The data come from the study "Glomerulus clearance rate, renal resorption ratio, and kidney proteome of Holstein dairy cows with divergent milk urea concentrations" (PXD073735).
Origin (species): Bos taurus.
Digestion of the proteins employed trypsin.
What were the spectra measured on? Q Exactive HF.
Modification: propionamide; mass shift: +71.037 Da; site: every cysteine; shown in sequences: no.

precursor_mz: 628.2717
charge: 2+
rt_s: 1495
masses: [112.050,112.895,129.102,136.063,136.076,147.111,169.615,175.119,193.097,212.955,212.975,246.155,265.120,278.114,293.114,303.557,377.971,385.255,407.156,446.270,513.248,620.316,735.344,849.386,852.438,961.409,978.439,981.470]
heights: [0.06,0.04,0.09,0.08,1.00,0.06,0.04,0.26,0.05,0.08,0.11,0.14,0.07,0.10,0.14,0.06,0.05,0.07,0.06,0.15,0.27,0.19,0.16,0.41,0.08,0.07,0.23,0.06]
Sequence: GGYENDCSIAR, probability 99%
Molecular formula: C50H78N16O20S | Theoretical neutral mass: 1254.5299 Da | Error: -0.8 ppm | Share of listed intensity explained: 71% | Backbone bonds with an ion: 7 of 10 | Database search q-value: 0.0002 | Neutral mass: 1254.529 Da | Order taken from the database: G1-Y3, S8-I9
Matched peaks: 136.076 (imm. Y) | 849.386 (y7) | 175.119 (y1) | 978.439 (y8) | 620.316 (y5) | 735.344 (y6) | 446.270 (y4) | 293.114 (internal-YE) | 246.155 (y2) | 278.114 (b3) | 265.120 (internal-YE-28) | 961.409 (y8-17) | 407.156 (b4)